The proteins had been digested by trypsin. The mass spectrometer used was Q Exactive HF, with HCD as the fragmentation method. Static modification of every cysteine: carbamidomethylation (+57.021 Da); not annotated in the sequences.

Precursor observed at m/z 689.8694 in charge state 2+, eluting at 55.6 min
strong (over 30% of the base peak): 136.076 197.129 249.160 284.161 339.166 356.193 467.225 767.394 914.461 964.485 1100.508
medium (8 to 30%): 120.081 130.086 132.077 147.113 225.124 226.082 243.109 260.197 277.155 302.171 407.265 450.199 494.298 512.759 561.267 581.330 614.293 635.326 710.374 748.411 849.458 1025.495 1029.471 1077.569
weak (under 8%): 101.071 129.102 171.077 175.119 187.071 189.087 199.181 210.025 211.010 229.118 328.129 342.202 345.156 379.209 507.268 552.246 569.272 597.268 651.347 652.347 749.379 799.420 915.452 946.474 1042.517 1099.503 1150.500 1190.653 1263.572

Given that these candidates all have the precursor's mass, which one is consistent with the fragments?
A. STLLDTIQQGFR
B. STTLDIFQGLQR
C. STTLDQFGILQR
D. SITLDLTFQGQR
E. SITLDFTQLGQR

A, STLLDTIQQGFR.

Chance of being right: 0.99
Peak assignments: 175.119 (y1) | 379.209 (y3) | 507.268 (y4) | 635.326 (y5) | 748.411 (y6) | 849.458 (y7) | 964.485 (y8) | 1077.569 (y9) | 1190.653 (y10) | 189.087 (b2) | 302.171 (b3) | 946.474 (y8-H2O) | 171.077 (b2-H2O) | 284.161 (b3-H2O) | 342.202 (internal-LLD) | 101.071 (imm(Q)) | 120.081 (imm(F))